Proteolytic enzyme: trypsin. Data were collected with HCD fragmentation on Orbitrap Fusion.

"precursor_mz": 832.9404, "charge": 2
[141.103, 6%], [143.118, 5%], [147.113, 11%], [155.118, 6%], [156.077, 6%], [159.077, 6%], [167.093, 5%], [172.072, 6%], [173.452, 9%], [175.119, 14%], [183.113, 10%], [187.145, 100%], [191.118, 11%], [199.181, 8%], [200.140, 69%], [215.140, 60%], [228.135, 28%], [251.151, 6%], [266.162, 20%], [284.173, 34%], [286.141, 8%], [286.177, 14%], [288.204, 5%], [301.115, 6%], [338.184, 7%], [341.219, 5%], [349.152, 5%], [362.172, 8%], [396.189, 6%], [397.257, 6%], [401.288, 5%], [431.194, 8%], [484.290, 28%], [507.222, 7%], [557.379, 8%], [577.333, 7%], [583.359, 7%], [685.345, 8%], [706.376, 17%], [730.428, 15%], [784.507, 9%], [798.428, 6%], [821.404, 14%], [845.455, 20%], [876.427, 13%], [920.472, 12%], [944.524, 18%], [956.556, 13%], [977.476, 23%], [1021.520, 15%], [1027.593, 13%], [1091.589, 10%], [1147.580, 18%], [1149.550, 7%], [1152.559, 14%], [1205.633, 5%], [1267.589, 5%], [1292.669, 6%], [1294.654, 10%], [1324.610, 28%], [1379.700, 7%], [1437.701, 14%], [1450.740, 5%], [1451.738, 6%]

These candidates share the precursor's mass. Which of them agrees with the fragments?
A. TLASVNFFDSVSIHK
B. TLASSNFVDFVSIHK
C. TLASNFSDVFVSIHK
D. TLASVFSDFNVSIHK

Choice B, TLASSNFVDFVSIHK. Matched b and y ions stand at 10 for A, 15 for B, 12 for C and 12 for D.

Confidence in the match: 99%
Peak annotations: y1 147.113; a2 187.145; b2 215.140; y2-H2O 266.162; y2 284.173; b3 286.177; int(SIH) 338.184; int(SNF) 349.152; int(FVD) 362.172; y3 397.257; y4 484.290; y5 583.359; y6 730.428; y7 845.455; y8 944.524; y9 1091.589; y10 1205.633; y11 1292.669; y12 1379.700; y13 1450.740; y13 isotope 1451.738
Likely also present: NIIGDMTVDETLTSR, charge 2, m/z 832.91; its peaks: y1 175.119; b2 228.135; b3 341.219; y5 577.333; y6 706.376; y7 821.404; y8 920.472; y9 1021.520; y10 1152.559; y11 1267.589; y12 1324.610; y13 1437.701